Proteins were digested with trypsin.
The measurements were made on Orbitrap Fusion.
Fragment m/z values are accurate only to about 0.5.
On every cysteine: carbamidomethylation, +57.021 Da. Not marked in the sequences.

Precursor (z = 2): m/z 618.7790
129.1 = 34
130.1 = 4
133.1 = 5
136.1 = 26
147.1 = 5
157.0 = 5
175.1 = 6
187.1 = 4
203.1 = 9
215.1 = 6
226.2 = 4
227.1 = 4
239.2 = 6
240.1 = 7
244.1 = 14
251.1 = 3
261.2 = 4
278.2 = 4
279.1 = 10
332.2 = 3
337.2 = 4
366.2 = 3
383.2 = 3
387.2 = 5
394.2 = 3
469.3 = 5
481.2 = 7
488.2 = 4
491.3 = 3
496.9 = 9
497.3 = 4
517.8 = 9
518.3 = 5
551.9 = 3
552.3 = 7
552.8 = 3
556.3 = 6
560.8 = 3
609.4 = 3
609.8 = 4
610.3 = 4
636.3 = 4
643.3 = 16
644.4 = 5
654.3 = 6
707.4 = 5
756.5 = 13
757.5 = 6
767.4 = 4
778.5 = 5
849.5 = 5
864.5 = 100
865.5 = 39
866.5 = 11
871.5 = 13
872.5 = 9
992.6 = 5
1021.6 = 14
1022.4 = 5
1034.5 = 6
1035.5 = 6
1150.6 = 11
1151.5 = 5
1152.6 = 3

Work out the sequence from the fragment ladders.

Precursor (2+) at m/z 618.7790: neutral mass 1235.543 Da.

The y-ion series, read from the C-terminus, with a start of 19.018 (water plus a proton):
y1 147.1: +128.1 = K/Q
y2 261.2: +114.1 = N
y3 332.2: +71.0 = A
y4 469.3: +137.1 = H
y5 556.3: +87.0 = S
y6 643.3: +87.0 = S
y7 756.5: +113.2 = L/I
y8 871.5: +115.0 = D
y9 1034.5: +163.0 = Y
From the last y ion to the intact peptide (MH+): 202.1 = a gap, perhaps A + M, or D + S, or T + T

b ions read from the N-terminal end; the starting point is a proton (1.007):
b2 203.1: +202.1 = a gap, perhaps A + M, or D + S, or T + T
b3 366.2: +163.1 = Y
b4 481.2: +115.0 = D

Sequence with mass gaps: [gap 202.1]YDLSSHAN(K/Q). Mass does not tell L from I, so L stands for either.

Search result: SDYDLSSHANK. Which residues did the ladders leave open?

202.1 = SD (calculated 202.059)
Its calculated mass is 1235.542 Da, and the precursor gives 1235.543.

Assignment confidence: 99%
Assigned peaks: 129.1 -> y1-H2O; 136.1 -> imm. Y; 147.1 -> y1; 175.1 -> a2; 203.1 -> b2; 244.1 -> y2-NH3; 261.2 -> y2; 279.1 -> y5^2; 332.2 -> y3; 366.2 -> b3; 469.3 -> y4; 481.2 -> b4; 517.8 -> y9^2; 556.3 -> y5; 609.8 -> parent-H2O^2; 643.3 -> y6; 644.4 -> y6+i; 756.5 -> y7; 757.5 -> y7+i; 871.5 -> y8; 872.5 -> y8+i; 1034.5 -> y9